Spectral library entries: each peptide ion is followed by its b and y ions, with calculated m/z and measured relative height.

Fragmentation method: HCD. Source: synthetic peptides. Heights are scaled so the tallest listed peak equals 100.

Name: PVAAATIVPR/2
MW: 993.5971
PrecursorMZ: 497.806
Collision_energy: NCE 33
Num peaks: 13
175.12 3 y1
197.13 36 b2
268.17 23 b3
272.17 8 y2
339.20 10 b4
371.24 5 y3
410.24 4 b5
484.32 7 y4
585.37 19 y5
656.41 25 y6
727.45 28 y7
798.48 100 y8
897.55 18 y9

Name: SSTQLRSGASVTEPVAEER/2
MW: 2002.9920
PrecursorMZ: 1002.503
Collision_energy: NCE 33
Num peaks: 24
175.12 48 y1
304.16 67 y2
404.18 3 b4
433.20 3 y3
504.24 6 y4
673.36 15 b6
700.36 100 y6
701.35 18 b14 2+
800.92 6 y15 2+
829.41 9 y7
864.95 3 y16 2+
915.47 3 y17 2+
930.45 12 y8
975.49 3 b10
1029.52 6 y9
1074.55 6 b11
1116.55 12 y10
1175.60 12 b12
1187.59 6 y11
1244.61 15 y12
1304.64 67 b13
1331.64 33 y13
1700.84 15 b17
1829.89 6 b18

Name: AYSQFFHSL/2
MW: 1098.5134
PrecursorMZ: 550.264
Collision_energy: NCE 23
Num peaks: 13
132.10 10 y1
219.13 5 y2
235.11 34 b2
322.14 8 b3
356.19 9 y3
433.21 12 y7 2+
450.20 4 b4
503.26 15 y4
514.75 10 y8 2+
650.33 26 y5
778.39 10 y6
865.42 100 y7
1028.48 6 y8

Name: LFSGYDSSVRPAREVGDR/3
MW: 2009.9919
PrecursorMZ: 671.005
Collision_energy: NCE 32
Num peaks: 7
175.12 100 y1
261.16 33 b2
450.24 8 y8 2+
664.86 17 y12 2+
875.93 33 y16 2+
918.95 25 b17 2+
949.46 17 y17 2+

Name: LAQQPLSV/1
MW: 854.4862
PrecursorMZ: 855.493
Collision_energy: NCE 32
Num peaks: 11
185.13 17 b2
205.12 15 y2
313.19 54 b3
318.20 8 y3
415.26 100 y4
441.25 33 b4
538.30 9 b5
543.31 8 y5
651.38 6 b6
671.37 2 y6
738.41 4 b7

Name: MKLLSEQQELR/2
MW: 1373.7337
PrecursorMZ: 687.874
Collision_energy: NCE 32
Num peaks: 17
175.12 13 y1
260.14 49 b2
288.20 19 y2
373.23 53 b3
417.25 5 y3
486.31 12 b4
545.30 8 y4
573.34 2 b5
622.35 21 y10 2+
673.36 21 y5
702.39 2 b6
802.41 20 y6
889.44 100 y7
1002.52 88 y8
1087.55 1 b9
1115.61 100 y9
1243.70 4 y10

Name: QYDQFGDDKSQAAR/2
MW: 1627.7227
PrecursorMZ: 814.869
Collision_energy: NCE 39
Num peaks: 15
175.12 77 y1
246.16 20 y2
292.13 6 b2
317.19 8 y3
388.21 4 y7 2+
407.16 22 b3
445.25 18 y4
532.28 58 y5
660.38 100 y6
775.41 53 y7
890.43 13 y8
947.45 86 y9
1094.52 37 y10
1222.58 8 y11
1337.61 23 y12

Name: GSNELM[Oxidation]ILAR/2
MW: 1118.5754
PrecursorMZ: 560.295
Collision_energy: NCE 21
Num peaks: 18
145.06 5 b2
175.12 24 y1
246.16 76 y2
259.10 8 b3
359.24 46 y3
388.15 41 b4
472.32 43 y4
488.27 78 y8 2+
501.23 27 b5
531.78 11 y9 2+
619.36 95 y5
648.27 16 b6
732.44 100 y6
761.35 16 b7
861.49 35 y7
874.43 30 b8
945.47 14 b9
975.53 11 y8

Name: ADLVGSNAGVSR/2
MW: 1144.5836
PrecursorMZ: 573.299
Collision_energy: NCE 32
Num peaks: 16
175.12 2 y1
187.07 6 b2
262.15 6 y2
300.16 38 b3
399.22 3 b4
418.24 7 y4
423.73 2 y9 2+
456.25 1 b5
489.28 5 y5
603.32 7 y6
690.35 12 y7
747.37 100 y8
846.44 27 y9
884.45 2 b10
959.53 2 y10
971.48 2 b11

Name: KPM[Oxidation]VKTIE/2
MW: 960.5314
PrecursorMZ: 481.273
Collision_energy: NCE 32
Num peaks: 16
148.06 85 y1
226.15 21 b2
261.14 58 y2
351.20 31 b6 2+
362.19 5 y3
373.19 6 b3
407.75 46 b7 2+
417.23 91 y7 2+
472.26 100 b4
490.29 33 y4
589.36 24 y5
600.35 73 b5
701.40 51 b6
736.39 23 y6
814.49 16 b7
833.44 82 y7

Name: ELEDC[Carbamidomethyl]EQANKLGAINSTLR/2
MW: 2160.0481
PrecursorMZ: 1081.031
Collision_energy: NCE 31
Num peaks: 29
175.12 14 y1
243.13 5 b2
288.20 5 y2
372.18 3 b3
389.25 6 y3
476.28 12 y4
487.20 4 b4
590.33 28 y5
647.23 6 b5
693.40 5 y13 2+
703.41 19 y6
757.92 6 y14 2+
774.45 18 y7
776.28 8 b6
831.47 100 y8
837.93 45 y15 2+
895.45 27 y16 2+
904.34 7 b7
944.55 61 y9
959.97 20 y17 2+
975.37 11 b8
1016.51 9 y18 2+
1089.42 3 b9
1186.69 37 y11
1217.51 4 b10
1257.73 31 y12
1330.59 11 b11
1385.79 15 y13
1514.83 4 y14